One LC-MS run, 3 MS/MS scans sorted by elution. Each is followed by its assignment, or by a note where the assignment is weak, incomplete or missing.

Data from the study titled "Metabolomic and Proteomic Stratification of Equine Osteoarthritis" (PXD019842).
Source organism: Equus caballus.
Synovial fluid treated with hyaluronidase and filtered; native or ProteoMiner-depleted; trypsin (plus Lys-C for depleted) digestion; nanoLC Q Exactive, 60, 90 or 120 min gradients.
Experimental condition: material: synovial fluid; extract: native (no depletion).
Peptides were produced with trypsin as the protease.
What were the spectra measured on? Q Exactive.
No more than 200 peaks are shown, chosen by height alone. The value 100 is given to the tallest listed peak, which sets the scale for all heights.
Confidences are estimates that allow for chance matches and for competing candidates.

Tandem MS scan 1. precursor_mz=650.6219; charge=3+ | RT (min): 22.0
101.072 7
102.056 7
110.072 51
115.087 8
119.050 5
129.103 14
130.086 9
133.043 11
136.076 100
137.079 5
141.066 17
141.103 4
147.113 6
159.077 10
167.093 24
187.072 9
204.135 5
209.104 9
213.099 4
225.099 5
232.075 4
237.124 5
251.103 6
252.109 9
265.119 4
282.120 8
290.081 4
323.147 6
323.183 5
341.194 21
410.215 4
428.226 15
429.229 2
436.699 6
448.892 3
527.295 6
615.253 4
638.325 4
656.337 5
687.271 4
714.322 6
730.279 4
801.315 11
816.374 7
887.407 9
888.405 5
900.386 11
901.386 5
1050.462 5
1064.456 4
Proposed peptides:
  ADYEAHNVYAC(cam)EVSH(cam)K (0.75)
  something unlisted (0.25)
Ions assigned: y1 (147.113); y2 (341.194); y3 (428.226); y4 (527.295); y5 (656.337); y6 (816.374); y7 (887.407); y8 (1050.462); b2 (187.072); b6 (687.271); b7 (801.315); b8 (900.386); y1-18 (129.103); y1-17 (130.086); y2-18 (323.183); y3-18 (410.215); y5-18 (638.325); a2 (159.077); internal-AH (209.104); internal-AC(cam) (232.075); internal-HN (252.109); internal-SH(cam) (282.120); internal-C(cam)E (290.081); internal-AHN (323.147); imm(E) (102.056); imm(H) (110.072); imm(C(cam)) (133.043); imm(Y) (136.076); imm(Y)+i (137.079); y3+i (429.229); y7+i (888.405); b8+i (901.386)

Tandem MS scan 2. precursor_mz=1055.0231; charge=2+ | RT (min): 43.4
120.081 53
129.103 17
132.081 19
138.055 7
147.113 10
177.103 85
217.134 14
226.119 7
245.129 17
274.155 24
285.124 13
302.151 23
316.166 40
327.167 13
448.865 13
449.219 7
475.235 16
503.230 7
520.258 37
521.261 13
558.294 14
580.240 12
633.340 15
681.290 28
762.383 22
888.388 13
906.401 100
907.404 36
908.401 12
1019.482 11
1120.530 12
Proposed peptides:
  (cam)-FPFALEVQTLPQTC(cam)EGSK (0.70)
  something unlisted (0.30)
Ions assigned: y1 (147.113); y5 (580.240); y6 (681.290); y8 (906.401); y9 (1019.482); y10 (1120.530); b2 (302.151); b3 (449.219); b4 (520.258); b5 (633.340); b6 (762.383); y1-18 (129.103); y8-18 (888.388); a1 (177.103); a2 (274.155); internal-PF-28 (217.134); internal-PQ (226.119); internal-PF (245.129); internal-PFA (316.166); internal-PQT (327.167); internal-PFALE (558.294); imm(F) (120.081); b4+i (521.261); y8+i (907.404); y8+2i (908.401)

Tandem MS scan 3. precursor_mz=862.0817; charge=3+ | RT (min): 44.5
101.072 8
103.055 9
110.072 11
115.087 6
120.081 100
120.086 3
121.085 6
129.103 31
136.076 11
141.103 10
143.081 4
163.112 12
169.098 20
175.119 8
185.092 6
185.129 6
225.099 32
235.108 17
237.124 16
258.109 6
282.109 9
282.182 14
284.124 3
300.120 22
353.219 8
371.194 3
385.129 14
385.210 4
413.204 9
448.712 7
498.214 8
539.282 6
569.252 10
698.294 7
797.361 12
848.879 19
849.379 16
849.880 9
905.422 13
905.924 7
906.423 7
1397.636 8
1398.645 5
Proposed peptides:
  SHC(cam)IAEVKEDDLPSDLPALAADFA (0.90)
Mods: carbamidomethylation on C3
Species: Equus caballus
Specificity: one end was not made by the enzyme
Stretches of unproven order: S1-H2, K8-L12, P13-D15, P17-D22, F23-A24
Ions assigned: y2 (237.124); b2 (225.099); b3 (385.129); b4 (498.214); b5 (569.252); b6 (698.294); b7 (797.361); b12 (1397.636); b15^2 (848.879); b16^2 (905.422); internal-AA-28 (115.087); internal-PA-28 (141.103); internal-AA (143.081); internal-PA (169.098); internal-PS (185.092); internal-IA (185.129); internal-AAD (258.109); internal-PSD-18 (282.109); internal-LPA (282.182); internal-PSD (300.120); internal-PALA (353.219); internal-LAAD (371.194); internal-DLPS (413.204); internal-PALAAD (539.282); imm(H) (110.072); imm(F) (120.081); imm(F)+i (121.085); b15^2+i (849.379); b15^2+2i (849.880); b16^2+i (905.924); b16^2+2i (906.423); b12+i (1398.645)